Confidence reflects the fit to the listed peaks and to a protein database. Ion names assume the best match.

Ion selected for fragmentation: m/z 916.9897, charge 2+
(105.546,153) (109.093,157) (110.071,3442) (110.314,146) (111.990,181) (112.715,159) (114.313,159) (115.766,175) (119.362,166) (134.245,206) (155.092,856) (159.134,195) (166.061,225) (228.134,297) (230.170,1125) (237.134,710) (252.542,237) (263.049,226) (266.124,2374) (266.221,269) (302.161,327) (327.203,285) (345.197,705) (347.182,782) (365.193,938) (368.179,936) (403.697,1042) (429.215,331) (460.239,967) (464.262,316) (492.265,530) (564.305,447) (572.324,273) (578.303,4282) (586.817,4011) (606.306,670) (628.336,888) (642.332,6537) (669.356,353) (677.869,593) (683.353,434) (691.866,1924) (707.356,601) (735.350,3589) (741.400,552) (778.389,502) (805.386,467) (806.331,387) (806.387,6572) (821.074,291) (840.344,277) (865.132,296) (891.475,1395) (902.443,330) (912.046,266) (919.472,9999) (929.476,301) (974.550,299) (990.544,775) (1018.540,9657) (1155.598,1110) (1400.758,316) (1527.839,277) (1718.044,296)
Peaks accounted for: 345.197 is b1, 492.265 is b2, 606.306 is b3, 735.350 is b4, 806.387 is b5, 919.472 is b6, 1018.540 is b7, 1155.598 is b8, 578.303 is b8^2+, 642.332 is b9^2+, 691.866 is b10^2+, 741.400 is b11^2+, 902.443 is b6-NH3, 683.353 is b10-NH3^2+, 707.356 is a4, 778.389 is a5, 891.475 is a6, 990.544 is a7, 228.134 is QV internal, 237.134 is VH internal, 266.124 is HQ internal, 327.203 is QVV internal, 365.193 is VHQ internal, 464.262 is VHQV internal, 110.071 is immonium H, 230.170 is tag ion
First choice: (+229.16)-DFNEALVHQVVVAY - 0.99
Elemental formula: C82[13C]4H130N19[15N]O24; Monoisotopic mass: 1831.9671 Da; Bond coverage: 11 of 13; Measured neutral mass: 1831.965 Da; Cleavage: one end was not made by the enzyme; Residues whose order the peaks leave open: V12-Y14

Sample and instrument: Proteolytic enzyme: trypsin. Spectra were acquired on Orbitrap Fusion Lumos.